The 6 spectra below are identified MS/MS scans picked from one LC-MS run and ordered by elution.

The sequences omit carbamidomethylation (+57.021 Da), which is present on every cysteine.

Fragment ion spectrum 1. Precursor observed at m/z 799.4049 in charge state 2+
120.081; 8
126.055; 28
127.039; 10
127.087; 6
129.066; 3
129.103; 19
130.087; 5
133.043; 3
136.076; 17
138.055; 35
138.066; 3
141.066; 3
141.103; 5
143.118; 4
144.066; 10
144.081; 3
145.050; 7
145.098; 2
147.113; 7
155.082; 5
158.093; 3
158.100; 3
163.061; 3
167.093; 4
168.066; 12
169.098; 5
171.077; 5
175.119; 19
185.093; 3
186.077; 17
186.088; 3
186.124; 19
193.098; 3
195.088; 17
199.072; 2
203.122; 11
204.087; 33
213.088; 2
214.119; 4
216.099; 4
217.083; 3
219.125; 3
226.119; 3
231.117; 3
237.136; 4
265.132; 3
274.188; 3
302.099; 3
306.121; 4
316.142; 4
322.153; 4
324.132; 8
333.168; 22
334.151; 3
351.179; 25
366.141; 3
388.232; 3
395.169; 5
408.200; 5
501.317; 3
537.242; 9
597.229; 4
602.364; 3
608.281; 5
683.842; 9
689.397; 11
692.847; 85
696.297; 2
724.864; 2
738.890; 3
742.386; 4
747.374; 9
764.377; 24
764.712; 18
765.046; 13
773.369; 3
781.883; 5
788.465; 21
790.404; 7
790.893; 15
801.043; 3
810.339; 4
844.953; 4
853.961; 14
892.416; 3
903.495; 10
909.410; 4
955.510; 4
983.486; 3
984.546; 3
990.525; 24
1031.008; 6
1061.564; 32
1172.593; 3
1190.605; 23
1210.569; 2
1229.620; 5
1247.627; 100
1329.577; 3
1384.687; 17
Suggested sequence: NVHGEASDVSTLNVR (high)
What each peak is: y1-NH3 158.093; int HG-CO 167.093; y1 175.119; a2 186.124; int HG 195.088; b2 214.119; int VH 237.136; y2 274.188; int HGE-H2O 306.121; int HGE 324.132; b3-H2O 333.168; b3-NH3 334.151; b3 351.179; y3 388.232; int HGEA 395.169; b4 408.200; y4 501.317; b5 537.242; y5 602.364; b6 608.281; y13-H2O(2+) 683.842; y6 689.397; y13(2+) 692.847; y14(2+) 742.386; y7 788.465; parent-H2O(2+) 790.404; parent-NH3(2+) 790.893; b8 810.339; y8 903.495; b9 909.410; y9 990.525; y10 1061.564; y11-H2O 1172.593; y11 1190.605; b12 1210.569; y12-H2O 1229.620; y12 1247.627; y13 1384.687

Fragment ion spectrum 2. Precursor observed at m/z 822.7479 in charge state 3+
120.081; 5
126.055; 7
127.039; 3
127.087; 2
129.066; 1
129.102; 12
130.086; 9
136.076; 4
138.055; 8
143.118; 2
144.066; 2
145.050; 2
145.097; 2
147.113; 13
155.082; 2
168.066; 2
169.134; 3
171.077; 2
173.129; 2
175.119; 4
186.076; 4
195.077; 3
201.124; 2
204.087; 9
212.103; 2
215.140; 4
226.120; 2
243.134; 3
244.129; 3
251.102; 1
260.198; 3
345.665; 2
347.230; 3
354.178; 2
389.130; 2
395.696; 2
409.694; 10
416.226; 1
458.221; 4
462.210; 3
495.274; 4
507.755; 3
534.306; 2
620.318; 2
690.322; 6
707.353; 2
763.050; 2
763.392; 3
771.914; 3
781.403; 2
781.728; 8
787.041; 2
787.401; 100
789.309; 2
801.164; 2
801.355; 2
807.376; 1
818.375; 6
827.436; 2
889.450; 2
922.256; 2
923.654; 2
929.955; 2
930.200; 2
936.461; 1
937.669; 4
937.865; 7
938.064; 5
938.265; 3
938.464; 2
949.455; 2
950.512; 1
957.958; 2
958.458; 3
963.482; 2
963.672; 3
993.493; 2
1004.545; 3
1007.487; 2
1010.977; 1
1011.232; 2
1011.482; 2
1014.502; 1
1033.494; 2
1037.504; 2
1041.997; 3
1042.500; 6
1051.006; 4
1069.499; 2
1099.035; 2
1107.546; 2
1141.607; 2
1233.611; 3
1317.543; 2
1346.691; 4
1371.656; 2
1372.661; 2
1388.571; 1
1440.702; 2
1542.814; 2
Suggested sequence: (+42.01)-M(+15.99)PSGHIDQPVIEDNRDGTVSIK (fairly high)
What each peak is: y1-H2O 129.102; y1-NH3 130.086; y1 147.113; y4-NH3(2+) 215.140; y2 260.198; y3 347.230; y9(2+) 495.274; y14-NH3(2+) 763.392; y14(2+) 771.914; parent(2+) 1233.611; y12 1346.691; y14 1542.814

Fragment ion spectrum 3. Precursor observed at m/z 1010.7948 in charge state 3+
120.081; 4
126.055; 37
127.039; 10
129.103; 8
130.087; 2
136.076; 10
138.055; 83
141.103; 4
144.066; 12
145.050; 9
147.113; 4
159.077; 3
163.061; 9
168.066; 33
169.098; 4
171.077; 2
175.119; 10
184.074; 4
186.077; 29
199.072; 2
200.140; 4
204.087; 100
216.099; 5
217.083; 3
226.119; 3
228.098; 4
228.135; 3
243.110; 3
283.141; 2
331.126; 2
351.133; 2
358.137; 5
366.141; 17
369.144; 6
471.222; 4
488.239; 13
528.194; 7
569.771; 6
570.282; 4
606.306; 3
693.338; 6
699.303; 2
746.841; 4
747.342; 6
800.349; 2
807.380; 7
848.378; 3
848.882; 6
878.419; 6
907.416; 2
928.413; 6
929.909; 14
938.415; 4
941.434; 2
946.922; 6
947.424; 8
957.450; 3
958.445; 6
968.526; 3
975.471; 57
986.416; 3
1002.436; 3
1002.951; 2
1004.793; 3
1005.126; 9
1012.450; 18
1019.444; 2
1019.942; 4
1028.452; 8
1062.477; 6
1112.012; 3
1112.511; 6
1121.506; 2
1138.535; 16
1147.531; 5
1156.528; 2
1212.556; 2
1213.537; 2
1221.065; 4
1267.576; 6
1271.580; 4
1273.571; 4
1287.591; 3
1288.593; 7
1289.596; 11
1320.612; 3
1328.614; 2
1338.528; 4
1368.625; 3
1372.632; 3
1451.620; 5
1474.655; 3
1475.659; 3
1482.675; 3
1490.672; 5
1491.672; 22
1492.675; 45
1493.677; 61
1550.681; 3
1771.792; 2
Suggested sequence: ASSENTFAVTNHSTTNTEYPANSSACIR (high)
What each peak is: imm. F 120.081; imm. Y 136.076; b2 159.077; y1 175.119; b3-H2O 228.098; int PAN 283.141; int SEN 331.126; y9(2+) 488.239; y10(2+) 569.771; y5 606.306; y6 693.338; y7 807.380; y8 878.419; b9 907.416; b18-NH3(2+) 938.415; b18(2+) 946.922; b18(2+) iso1 947.424; y9-NH3 958.445; y9 975.471; y18-H2O(2+) 1002.951; parent-H2O(3+) 1004.793; parent-H2O(3+) iso1 1005.126; b19-H2O(2+) 1019.444; b19-NH3(2+) 1019.942; b19(2+) 1028.452; y19(2+) 1062.477; y20(2+) 1112.012; y20(2+) iso1 1112.511; y10-NH3 1121.506; y10 1138.535; y21(2+) 1147.531; y22-NH3(2+) 1212.556; y22(2+) 1221.065; y11 1267.576; y23(2+) 1271.580; y24(2+) 1328.614; y12 1368.625; y13 1482.675; y16 1771.792

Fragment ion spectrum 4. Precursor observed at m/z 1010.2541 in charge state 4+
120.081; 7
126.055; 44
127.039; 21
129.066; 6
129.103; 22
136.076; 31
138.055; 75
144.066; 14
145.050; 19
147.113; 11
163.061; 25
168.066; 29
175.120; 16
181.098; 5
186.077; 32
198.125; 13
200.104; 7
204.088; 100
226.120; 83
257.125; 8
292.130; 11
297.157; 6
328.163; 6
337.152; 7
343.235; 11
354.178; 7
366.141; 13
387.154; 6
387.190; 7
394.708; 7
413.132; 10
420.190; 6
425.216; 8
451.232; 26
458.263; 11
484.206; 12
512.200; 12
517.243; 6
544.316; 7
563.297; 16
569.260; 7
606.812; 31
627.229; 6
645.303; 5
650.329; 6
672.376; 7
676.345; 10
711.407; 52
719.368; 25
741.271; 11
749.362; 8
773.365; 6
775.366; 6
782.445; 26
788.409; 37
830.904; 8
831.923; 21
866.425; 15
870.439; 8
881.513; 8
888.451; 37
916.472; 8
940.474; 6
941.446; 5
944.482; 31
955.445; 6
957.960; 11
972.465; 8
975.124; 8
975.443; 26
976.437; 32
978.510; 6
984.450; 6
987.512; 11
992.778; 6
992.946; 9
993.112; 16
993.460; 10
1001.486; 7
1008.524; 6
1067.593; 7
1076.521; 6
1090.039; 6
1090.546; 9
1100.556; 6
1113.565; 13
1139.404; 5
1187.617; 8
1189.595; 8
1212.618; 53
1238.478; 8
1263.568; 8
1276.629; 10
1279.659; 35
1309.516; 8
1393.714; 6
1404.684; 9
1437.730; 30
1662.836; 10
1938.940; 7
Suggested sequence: IPYAVQSEPQYQQQAQYQPQPQPQPQAQPQPQYR (high)
What each peak is: imm. Y 136.076; y1 175.120; int PQA 297.157; int QQA 328.163; int QPQ 354.178; y6(2+) 394.708; int QYQ 420.190; int QPQA 425.216; int QPQP 451.232; int PQYQ 517.243; b5 544.316; y4 563.297; y10(2+) 606.812; int PQYQQ 645.303; int PQPQAQ 650.329; b6 672.376; int PQPQPQ 676.345; y12(2+) 719.368; int PQYQQQ 773.365; y6 788.409; y14(2+) 831.923; b8-H2O 870.439; b8 888.451; y7 916.472; y16(2+) 944.482; y8 987.512; y18(2+) 1090.039; y18(2+) iso1 1090.546; b10 1113.565; y20(2+) 1189.595; y10 1212.618; b11 1276.629; b12 1404.684; y12 1437.730; y14 1662.836

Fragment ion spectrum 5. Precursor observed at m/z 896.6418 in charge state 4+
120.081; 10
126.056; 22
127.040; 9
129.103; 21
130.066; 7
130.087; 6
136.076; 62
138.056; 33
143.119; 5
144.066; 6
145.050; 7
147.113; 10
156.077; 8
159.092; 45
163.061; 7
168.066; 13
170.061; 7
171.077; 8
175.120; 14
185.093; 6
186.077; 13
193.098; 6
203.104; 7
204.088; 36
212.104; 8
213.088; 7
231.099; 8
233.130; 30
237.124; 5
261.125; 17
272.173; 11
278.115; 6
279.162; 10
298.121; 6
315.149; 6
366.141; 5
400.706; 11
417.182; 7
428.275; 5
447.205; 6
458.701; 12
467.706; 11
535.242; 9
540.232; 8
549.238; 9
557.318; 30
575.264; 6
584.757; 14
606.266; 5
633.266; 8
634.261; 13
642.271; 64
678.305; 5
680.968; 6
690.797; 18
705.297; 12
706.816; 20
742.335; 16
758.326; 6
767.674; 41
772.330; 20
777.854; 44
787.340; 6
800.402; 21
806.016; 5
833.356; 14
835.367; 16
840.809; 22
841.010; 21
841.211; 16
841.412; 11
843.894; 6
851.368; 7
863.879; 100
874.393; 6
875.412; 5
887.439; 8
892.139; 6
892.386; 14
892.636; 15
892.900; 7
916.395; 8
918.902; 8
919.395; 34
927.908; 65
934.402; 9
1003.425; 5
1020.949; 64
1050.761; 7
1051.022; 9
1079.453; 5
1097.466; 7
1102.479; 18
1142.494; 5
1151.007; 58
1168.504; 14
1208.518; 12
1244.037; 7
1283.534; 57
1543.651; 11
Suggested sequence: TEEHHAQTYADPYWQGDAAGYGYGDAGDERPR (high)
What each peak is: imm. Y 136.076; imm. W 159.092; y1 175.120; a2 203.104; b2-H2O 213.088; b2 231.099; int PY-CO 233.130; int PY 261.125; y2 272.173; int GYG 278.115; y4(2+) 279.162; int WQ 315.149; y7(2+) 400.706; b7(2+) 417.182; y3 428.275; int PYW 447.205; b8-H2O(2+) 458.701; b8(2+) 467.706; b9-H2O(2+) 540.232; b9(2+) 549.238; y4 557.318; int PYWQ 575.264; b10(2+) 584.757; a5 606.266; b11-H2O(2+) 633.266; b5 634.261; b11(2+) 642.271; y12(2+) 678.305; y19(3+) 680.968; b12(2+) 690.797; b6 705.297; y13(2+) 706.816; y14(2+) 742.335; y21(3+) 767.674; b13(2+) 772.330; y15(2+) 777.854; y7 800.402; y22(3+) 806.016; b7 833.356; y16(2+) 835.367; y17(2+) 863.879; parent-H2O(4+) 892.139; parent-NH3(4+) 892.386; parent-NH3(4+) iso1 892.636; b8-H2O 916.395; y18-H2O(2+) 918.902; y18-NH3(2+) 919.395; y18(2+) 927.908; b8 934.402; y19(2+) 1020.949; b9-H2O 1079.453; b9 1097.466; y20(2+) 1102.479; y21-NH3(2+) 1142.494; y21(2+) 1151.007; b10 1168.504; y22(2+) 1208.518; y23(2+) 1244.037; b11 1283.534; b13 1543.651

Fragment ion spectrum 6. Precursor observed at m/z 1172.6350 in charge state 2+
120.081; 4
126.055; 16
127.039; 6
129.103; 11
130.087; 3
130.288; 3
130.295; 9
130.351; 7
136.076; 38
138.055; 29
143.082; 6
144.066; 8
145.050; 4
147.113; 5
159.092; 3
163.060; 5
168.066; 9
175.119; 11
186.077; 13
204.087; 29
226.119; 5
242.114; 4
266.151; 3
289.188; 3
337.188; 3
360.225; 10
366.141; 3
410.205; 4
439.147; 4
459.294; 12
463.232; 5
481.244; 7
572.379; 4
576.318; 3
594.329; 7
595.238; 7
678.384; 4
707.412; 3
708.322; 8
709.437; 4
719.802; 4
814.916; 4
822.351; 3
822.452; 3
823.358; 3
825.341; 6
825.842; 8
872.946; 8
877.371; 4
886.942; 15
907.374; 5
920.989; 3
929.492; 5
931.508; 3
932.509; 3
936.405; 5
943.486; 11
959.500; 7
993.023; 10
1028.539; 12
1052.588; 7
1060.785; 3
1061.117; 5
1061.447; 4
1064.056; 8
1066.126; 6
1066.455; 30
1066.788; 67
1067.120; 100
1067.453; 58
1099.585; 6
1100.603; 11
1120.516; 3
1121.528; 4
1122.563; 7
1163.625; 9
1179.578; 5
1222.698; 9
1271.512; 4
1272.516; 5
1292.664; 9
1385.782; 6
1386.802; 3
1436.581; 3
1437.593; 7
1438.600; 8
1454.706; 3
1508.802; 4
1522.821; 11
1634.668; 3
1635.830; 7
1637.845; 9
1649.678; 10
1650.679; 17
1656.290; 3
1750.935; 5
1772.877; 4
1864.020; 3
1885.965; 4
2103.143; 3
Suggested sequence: SGPPAALLDHYGISQQHIVAAAK (high)
What each peak is: y1-H2O 129.103; y1-NH3 130.087; imm. Y 136.076; y1 147.113; b3 242.114; int PPA 266.151; y3 289.188; int PPAA 337.188; y4 360.225; b5 410.205; y5 459.294; b6-H2O 463.232; b6 481.244; y6 572.379; b7-H2O 576.318; b7 594.329; b8 707.412; y7 709.437; b17(2+) 886.942; a10 931.508; y17(2+) 932.509; b18(2+) 943.486; b10 959.500; b19(2+) 993.023; b20(2+) 1028.539; y10 1052.588; b21(2+) 1064.056; b22(2+) 1099.585; y21(2+) 1100.603; b11 1122.563; parent-H2O(2+) 1163.625; b12 1179.578; y12 1222.698; b13 1292.664; y14 1522.821; b16 1635.830; y15 1637.845; y16 1750.935; b17 1772.877; y17 1864.020; b18 1885.965; y20 2103.143

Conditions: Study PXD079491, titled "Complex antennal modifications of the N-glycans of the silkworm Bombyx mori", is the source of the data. Species sampled: Bombyx mori. Recorded for this sample: extract: HILIC glycopeptide enrichment, trypsin in-solution digest. Peptides were generated by digestion with trypsin. Instrument: Q Exactive HF (fragmentation by HCD).